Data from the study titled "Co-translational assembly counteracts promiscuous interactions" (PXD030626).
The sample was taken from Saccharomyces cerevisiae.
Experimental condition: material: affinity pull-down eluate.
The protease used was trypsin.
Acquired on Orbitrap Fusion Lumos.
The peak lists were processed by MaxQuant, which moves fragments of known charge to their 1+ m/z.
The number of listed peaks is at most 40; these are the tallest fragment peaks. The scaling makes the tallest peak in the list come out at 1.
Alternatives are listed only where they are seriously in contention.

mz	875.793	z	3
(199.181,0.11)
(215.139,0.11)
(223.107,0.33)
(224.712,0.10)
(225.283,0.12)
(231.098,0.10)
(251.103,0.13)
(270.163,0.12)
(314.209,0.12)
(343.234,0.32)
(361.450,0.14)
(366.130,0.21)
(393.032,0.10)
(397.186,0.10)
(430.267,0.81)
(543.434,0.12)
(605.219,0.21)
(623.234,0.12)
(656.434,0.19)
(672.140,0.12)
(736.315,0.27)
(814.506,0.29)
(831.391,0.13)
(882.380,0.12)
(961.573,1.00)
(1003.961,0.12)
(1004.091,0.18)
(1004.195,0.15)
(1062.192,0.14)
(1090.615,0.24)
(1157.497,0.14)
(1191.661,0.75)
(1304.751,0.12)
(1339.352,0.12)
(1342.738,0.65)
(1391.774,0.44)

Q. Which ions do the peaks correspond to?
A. y3 at 343.234 | y4 at 430.267 | y6 at 656.434 | y8 at 814.506 | y9 at 961.573 | y10 at 1090.615 | y11 at 1191.661 | y12 at 1304.751 | y13 at 1391.774 | b2 at 251.103 | b3 at 366.130 | b6 at 623.234 | b7 at 736.315 | b6-H2O at 605.219 | b8-H2O at 831.391 | a2 at 223.107 | int(LT) at 215.139 | int(TE) at 231.098 | int(ISL) at 314.209

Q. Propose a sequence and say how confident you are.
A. SYDAGEILASNISLTEFGTLLSPVK, near certain

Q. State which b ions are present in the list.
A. b2, b3, b6 and b7.

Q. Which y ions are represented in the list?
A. y3, y4, y6, y8, y9, y10, y11, y12 and y13.

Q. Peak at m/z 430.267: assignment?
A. m/z 430.267 corresponds to y4, i.e. the last 4 residues (SPVK), charge 1+.

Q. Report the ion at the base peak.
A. Peak m/z 961.573 -> y9: the last 9 residues (FGTLLSPVK), charge 1+.